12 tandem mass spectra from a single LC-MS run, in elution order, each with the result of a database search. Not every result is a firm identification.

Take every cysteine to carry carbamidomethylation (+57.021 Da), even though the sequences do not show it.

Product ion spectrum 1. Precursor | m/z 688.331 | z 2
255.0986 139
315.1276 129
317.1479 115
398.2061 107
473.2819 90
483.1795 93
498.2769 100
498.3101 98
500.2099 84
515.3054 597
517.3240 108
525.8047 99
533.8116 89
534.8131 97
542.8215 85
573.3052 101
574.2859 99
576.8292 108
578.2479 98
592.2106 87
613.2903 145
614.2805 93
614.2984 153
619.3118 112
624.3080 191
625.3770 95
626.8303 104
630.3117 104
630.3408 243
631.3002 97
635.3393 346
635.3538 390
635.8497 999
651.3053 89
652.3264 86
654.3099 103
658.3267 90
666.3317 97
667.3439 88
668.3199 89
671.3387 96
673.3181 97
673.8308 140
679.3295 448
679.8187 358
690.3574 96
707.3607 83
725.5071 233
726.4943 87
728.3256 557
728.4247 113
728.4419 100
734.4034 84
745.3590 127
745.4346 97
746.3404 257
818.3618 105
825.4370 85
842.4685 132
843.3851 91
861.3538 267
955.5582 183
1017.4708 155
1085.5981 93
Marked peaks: 515.3054 -> y4 | 630.3408 -> y5 | 745.3590 -> y6 | 624.3080 -> y11++ | 317.1479 -> b4 | 631.3002 -> b7 | 746.3404 -> b8 | 861.3538 -> b9 | 1017.4708 -> b10 | 498.2769 -> y4-NH3 | 651.3053 -> y12-NH3++ | 500.2099 -> b6-H2O | 613.2903 -> b7-H2O | 614.2805 -> b7-NH3 | 728.3256 -> b8-H2O | 679.3295 -> p-H2O++ | 679.8187 -> p-NH3++
Call: GATSSNLDDRPSR 40% / GATSSNIDDRPSR 40% / something else 20%

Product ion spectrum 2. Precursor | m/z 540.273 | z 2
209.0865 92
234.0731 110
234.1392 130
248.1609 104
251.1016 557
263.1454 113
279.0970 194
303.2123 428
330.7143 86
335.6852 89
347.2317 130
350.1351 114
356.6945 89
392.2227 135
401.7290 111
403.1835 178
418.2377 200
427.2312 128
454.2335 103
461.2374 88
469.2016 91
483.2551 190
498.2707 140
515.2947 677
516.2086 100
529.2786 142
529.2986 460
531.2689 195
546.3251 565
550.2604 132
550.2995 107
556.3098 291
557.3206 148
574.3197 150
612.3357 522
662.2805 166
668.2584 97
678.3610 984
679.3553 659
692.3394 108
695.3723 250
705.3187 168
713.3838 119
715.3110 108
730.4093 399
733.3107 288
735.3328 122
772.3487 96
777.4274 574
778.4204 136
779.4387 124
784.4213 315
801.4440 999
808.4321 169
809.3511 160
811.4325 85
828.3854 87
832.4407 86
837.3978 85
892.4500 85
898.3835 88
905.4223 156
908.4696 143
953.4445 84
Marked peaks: 303.2123 -> y2 | 418.2377 -> y3 | 515.2947 -> y4 | 678.3610 -> y5 | 777.4274 -> y6 | 908.4696 -> y7 | 905.4223 -> b8 | 498.2707 -> y4-NH3 | 531.2689 -> p-H2O++
Call: GNMVYPDKR 95%
Mods: none | Elemental formula: C46H74N14O14S | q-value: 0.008 | Order not fixed by the main ion series: G1-N2

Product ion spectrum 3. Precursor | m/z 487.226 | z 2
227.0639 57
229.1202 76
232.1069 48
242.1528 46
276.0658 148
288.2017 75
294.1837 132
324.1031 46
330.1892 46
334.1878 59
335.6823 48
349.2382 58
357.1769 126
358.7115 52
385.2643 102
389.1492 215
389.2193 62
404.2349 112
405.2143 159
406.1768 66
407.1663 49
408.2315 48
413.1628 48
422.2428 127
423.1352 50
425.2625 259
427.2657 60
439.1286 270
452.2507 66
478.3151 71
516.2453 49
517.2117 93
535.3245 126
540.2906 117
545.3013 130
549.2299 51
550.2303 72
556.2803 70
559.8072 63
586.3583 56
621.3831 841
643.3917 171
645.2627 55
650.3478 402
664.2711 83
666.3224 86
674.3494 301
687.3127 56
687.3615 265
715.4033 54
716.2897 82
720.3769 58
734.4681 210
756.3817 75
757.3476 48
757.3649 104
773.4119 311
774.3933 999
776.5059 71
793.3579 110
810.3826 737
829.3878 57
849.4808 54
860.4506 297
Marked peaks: 294.1837 -> y2 | 422.2428 -> y3 | 535.3245 -> y4 | 650.3478 -> y5 | 810.3826 -> y6 | 324.1031 -> b2 | 439.1286 -> b3 | 405.2143 -> y3-NH3 | 793.3579 -> y6-NH3 | 357.1769 -> internal DLQ | 389.1492 -> internal CDL | 389.2193 -> internal LQF | 517.2117 -> internal CDLQ
Call: YCDLQFK 90%
Mods: only the fixed ones | Elemental formula: C44H64N10O13S | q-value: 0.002 | Order not fixed by the main ion series: F6-K7

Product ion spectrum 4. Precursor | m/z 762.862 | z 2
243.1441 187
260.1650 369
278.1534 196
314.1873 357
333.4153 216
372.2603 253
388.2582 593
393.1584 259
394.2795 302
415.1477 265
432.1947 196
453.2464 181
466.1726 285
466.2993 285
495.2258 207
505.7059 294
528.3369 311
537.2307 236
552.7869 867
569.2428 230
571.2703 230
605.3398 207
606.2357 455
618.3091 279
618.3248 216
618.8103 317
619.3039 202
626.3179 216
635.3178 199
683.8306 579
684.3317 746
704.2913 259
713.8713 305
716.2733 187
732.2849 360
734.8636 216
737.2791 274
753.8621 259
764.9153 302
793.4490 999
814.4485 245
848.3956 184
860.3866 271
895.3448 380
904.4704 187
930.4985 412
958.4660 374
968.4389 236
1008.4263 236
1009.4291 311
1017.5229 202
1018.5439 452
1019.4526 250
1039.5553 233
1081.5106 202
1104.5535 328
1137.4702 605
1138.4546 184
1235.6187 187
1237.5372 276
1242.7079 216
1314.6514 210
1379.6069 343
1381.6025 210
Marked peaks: 388.2582 -> y4 | 793.4490 -> y7 | 930.4985 -> y8 | 1017.5229 -> y9 | 1104.5535 -> y10 | 552.7869 -> y10++ | 1235.6187 -> y11 | 618.3091 -> y11++ | 683.8306 -> y12++ | 732.2849 -> b7 | 895.3448 -> b8 | 1008.4263 -> b9 | 1137.4702 -> b10 | 569.2428 -> b10++ | 704.2913 -> a7 | 753.8621 -> p-H2O++ | 618.8103 -> y11++ M+1 | 684.3317 -> y12++ M+1
Call: GTMMSSHYLEVAAK 98%
Mods: none | Elemental formula: C65H105N17O21S2 | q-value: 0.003 | Order not fixed by the main ion series: G1-T2, V11-K14

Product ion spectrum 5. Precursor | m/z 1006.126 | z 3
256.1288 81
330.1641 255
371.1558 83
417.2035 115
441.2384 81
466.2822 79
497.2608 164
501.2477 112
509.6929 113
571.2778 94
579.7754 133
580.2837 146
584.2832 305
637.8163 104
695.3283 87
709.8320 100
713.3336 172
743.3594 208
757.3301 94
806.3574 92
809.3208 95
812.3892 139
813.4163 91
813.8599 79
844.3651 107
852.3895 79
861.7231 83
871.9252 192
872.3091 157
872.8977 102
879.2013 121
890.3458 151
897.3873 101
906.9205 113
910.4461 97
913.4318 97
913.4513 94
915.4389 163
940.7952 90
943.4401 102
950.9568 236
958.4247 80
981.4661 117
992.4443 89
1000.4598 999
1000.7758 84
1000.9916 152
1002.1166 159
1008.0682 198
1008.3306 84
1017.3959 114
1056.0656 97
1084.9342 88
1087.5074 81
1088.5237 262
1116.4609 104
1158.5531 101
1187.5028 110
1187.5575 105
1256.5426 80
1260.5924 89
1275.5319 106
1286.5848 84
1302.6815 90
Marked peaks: no ion series assigned
Call: not identified

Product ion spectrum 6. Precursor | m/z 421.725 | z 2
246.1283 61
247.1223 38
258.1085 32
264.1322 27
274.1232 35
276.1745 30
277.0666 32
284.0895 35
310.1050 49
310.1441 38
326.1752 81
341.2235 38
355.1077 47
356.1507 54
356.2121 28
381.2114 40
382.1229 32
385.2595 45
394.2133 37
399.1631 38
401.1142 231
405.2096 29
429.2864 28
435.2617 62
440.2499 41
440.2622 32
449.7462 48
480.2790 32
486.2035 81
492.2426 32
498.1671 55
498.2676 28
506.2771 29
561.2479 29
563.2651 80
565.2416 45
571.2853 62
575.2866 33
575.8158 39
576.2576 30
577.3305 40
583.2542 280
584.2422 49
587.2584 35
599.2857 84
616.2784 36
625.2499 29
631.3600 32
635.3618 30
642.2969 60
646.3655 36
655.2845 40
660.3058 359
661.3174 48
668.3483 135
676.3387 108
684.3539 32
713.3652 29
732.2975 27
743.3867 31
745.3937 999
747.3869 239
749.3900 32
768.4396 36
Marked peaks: no ion series assigned
Call: unknown

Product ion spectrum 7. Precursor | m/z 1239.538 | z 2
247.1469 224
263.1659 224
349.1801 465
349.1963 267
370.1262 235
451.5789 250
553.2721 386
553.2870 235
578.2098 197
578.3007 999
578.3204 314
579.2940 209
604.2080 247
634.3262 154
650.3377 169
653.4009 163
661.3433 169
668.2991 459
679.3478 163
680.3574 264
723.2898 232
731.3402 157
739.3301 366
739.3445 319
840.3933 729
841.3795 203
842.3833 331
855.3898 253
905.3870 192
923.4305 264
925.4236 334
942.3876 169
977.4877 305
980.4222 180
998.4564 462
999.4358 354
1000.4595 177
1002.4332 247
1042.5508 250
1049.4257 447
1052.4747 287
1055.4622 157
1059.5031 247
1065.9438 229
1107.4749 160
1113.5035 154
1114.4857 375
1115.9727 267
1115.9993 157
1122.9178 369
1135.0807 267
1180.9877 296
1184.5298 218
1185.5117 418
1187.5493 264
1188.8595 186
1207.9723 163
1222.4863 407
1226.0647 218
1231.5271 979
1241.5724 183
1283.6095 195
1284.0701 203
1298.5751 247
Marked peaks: no ion series assigned
Call: unknown

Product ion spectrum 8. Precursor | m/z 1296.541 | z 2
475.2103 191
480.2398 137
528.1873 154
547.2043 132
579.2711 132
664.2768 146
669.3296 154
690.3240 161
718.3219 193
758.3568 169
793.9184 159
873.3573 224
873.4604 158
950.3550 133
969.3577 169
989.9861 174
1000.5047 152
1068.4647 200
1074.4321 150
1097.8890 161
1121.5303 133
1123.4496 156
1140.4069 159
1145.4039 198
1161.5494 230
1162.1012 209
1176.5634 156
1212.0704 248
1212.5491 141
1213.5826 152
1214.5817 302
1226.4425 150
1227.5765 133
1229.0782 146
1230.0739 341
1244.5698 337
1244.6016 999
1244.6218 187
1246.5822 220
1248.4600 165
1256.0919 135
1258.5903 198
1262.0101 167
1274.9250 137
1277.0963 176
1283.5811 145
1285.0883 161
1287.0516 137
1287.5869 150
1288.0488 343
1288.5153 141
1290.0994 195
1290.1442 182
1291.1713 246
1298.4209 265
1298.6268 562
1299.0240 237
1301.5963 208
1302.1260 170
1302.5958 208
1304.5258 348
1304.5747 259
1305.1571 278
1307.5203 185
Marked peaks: no ion series assigned
Call: not identified

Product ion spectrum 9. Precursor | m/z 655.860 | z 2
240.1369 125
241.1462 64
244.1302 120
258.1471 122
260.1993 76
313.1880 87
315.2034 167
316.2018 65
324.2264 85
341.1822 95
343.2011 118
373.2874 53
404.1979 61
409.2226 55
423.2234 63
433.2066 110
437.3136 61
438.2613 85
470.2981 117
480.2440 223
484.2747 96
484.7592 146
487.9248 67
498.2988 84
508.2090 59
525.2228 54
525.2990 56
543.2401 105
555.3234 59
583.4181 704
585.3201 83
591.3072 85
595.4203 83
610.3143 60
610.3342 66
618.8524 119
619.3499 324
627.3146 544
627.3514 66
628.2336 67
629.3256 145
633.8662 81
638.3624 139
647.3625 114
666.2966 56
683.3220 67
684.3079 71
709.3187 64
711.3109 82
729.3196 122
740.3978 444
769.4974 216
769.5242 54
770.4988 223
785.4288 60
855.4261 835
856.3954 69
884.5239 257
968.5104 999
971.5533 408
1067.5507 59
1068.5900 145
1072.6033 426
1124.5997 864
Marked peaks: 423.2234 -> y3 | 480.2440 -> y4 | 627.3146 -> y5 | 740.3978 -> y6 | 855.4261 -> y7 | 968.5104 -> y8 | 484.7592 -> y8++ | 1124.5997 -> y10 | 244.1302 -> b3 | 343.2011 -> b4 | 258.1471 -> y2-H2O | 315.2034 -> a4 | 433.2066 -> internal DIFG
Call: SVGVLDIFGFEK 90%
Mods: none | Elemental formula: C62H95N13O18 | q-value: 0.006 | Order not fixed by the main ion series: S1-V2, F10-K12

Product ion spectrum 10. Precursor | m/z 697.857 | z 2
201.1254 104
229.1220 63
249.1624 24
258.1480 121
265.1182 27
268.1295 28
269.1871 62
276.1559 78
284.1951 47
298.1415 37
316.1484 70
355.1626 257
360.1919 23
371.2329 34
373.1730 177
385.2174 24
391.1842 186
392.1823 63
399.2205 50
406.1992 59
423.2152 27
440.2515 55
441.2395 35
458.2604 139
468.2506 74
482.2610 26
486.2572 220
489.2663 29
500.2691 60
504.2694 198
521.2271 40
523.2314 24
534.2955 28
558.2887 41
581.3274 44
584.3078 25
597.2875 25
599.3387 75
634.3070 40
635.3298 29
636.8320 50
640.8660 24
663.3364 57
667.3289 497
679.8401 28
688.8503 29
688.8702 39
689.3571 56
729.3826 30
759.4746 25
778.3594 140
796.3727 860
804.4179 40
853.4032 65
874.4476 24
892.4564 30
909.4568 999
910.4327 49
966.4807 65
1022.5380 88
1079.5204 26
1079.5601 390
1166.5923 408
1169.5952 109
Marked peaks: no ion series assigned
Call: none found

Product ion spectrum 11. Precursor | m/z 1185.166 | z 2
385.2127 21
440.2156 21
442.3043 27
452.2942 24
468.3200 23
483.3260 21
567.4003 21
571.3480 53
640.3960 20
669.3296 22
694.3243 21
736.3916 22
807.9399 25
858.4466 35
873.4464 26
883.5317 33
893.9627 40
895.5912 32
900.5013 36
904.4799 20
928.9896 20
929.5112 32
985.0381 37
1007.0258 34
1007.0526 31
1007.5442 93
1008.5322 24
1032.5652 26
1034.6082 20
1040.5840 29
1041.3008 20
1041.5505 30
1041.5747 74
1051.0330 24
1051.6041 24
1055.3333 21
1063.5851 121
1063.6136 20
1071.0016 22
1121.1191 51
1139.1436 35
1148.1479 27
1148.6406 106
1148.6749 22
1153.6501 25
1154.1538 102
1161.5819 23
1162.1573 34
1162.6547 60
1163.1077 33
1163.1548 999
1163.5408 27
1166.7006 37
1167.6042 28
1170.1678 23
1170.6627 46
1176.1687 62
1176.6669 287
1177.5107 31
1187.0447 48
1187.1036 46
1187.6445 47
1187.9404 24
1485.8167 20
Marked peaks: no ion series assigned
Call: unassigned

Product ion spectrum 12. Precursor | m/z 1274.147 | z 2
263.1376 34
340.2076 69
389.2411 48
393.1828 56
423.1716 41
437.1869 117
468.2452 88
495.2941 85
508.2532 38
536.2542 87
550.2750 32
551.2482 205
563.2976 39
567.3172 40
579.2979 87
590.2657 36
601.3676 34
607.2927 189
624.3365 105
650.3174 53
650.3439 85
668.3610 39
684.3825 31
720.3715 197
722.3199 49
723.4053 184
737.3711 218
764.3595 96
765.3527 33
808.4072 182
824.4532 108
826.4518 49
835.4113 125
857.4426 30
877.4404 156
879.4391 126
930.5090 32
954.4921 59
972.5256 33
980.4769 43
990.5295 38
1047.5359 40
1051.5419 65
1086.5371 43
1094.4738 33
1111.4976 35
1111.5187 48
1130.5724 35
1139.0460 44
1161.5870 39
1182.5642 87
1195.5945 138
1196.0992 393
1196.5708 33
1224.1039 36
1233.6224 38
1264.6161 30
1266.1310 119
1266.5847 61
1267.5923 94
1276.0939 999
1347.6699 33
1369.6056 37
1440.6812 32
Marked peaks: no ion series assigned
Call: unassigned
A peptide near this m/z would explain some peaks: GVPQIEVTFDIDANGILNVSAMDK, charge 2, m/z 1273.65; its peaks: 393.1828 -> y3 | 495.2941 -> b5 | 551.2482 -> y5 | 624.3365 -> b6 | 650.3174 -> y6 | 723.4053 -> b7 | 764.3595 -> y7 | 824.4532 -> b8 | 877.4404 -> y8 | 990.5295 -> y9 | 1161.5870 -> y11

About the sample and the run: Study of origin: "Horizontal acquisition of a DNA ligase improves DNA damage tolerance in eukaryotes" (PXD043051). The sample was prepared from Adineta vaga. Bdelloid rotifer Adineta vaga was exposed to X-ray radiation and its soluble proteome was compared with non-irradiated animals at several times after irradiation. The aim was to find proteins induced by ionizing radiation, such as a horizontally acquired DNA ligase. Conditions of this sample: material: whole animal soluble protein extract. Digest: trypsin. Instrument used: timsTOF Pro.